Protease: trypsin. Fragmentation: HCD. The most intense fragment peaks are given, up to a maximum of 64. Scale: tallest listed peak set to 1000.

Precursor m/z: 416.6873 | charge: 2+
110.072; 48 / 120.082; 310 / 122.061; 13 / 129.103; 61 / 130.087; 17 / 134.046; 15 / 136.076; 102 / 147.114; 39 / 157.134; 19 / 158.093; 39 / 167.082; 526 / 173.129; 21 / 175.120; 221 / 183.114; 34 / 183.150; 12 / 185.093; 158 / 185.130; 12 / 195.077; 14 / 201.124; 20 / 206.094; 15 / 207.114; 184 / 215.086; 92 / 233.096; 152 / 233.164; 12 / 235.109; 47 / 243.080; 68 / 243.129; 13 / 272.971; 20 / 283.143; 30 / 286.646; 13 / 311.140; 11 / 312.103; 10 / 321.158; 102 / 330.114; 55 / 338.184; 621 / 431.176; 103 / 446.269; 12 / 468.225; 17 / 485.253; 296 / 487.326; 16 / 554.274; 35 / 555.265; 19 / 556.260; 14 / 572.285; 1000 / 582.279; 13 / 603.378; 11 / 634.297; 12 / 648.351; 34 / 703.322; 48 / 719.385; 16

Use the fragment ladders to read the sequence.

From precursor m/z 416.6873 and charge 2+, the neutral mass comes to 831.360 Da.

y ions, from the C-terminus, starting at water plus a proton (19.018):
y1 175.120: +156.102 = R
y2 338.184: +163.064 = Y
y3 485.253: +147.069 = F
y4 572.285: +87.032 = S
y5 703.322: +131.037 = M
Remaining mass between the last y ion and MH+: 129.05 = E

The match is the peptide EMSFYR. Its calculated mass is 831.359 Da.

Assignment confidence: 99%
Assignments: 572.285 y4, 338.184 y2, 120.082 F immonium, 485.253 y3, 175.120 y1, 207.114 internal SF-CO, 233.096 a2, 136.076 Y immonium, 321.158 y2-NH3, 243.080 b2-H2O, 330.114 b3-H2O, 703.322 y5, 235.109 internal SF, 158.093 y1-NH3, 554.274 y4-H2O, 283.143 internal FY-CO, 468.225 y3-NH3, 286.646 y4^2, 311.140 internal FY